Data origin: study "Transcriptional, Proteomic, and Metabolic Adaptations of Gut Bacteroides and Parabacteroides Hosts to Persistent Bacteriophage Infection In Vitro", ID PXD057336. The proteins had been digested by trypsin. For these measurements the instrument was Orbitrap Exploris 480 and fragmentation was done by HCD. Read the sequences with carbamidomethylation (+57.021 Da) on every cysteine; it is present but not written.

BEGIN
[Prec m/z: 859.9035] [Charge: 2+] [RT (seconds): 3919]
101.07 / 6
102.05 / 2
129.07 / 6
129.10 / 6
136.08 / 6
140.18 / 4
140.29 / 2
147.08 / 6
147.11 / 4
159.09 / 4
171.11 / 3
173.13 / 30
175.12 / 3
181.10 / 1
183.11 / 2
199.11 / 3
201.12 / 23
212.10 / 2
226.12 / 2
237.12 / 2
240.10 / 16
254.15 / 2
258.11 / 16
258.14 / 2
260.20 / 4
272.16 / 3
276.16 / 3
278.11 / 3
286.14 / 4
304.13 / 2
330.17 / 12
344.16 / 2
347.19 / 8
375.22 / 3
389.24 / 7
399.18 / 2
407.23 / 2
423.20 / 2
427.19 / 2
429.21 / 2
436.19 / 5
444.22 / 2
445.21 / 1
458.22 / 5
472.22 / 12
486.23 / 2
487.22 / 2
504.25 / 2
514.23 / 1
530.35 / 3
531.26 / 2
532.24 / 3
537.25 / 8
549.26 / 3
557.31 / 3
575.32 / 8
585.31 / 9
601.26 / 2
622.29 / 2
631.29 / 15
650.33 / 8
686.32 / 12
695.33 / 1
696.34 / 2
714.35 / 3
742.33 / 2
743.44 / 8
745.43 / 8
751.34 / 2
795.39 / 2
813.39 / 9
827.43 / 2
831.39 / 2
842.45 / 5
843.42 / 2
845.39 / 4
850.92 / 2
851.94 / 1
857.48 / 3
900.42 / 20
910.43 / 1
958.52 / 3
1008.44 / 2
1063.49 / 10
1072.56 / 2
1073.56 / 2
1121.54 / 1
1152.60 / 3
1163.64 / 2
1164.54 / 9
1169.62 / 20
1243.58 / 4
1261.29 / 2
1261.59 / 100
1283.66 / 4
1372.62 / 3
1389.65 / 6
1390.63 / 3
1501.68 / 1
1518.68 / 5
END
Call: SIEQPTYSYLTCTR [0.99]
Modified residues: only the fixed ones
Error: -3.3 ppm
Backbone bonds with an ion: 11 of 13
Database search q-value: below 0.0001
Observed mass: 1717.792 Da
Stretches of unproven order: S1-I2, C12-T13
Peaks accounted for: 101.07 is imm. Q, 102.05 is imm. E, 136.08 is imm. Y, 173.13 is a2, 175.12 is y1, 181.10 is internal PT-H2O, 183.11 is b2-H2O, 199.11 is internal PT, 201.12 is b2, 226.12 is internal QP, 240.10 is internal EQ-H2O, 258.11 is internal EQ, 330.17 is b3, 436.19 is y3, 458.22 is b4, 532.24 is y8(2+), 537.25 is y4, 622.29 is y10-H2O(2+), 631.29 is y10(2+), 650.33 is y5, 686.32 is y11-H2O(2+), 695.33 is y11(2+), 751.34 is y12-NH3(2+), 813.39 is y6, 900.42 is y7, 1063.49 is y8, 1164.54 is y9, 1243.58 is y10-H2O, 1261.59 is y10, 1372.62 is y11-NH3, 1389.65 is y11, 1518.68 is y12
Likely also present: IGTYNPNTNPATVDLK, 2+, precursor 859.45. Ions: 147.11 is y1, 171.11 is b2, 260.20 is y2, 272.16 is b3, 375.22 is y3, 549.26 is b5, 958.52 is y9, 1072.56 is y10, 1169.62 is y11, 1283.66 is y12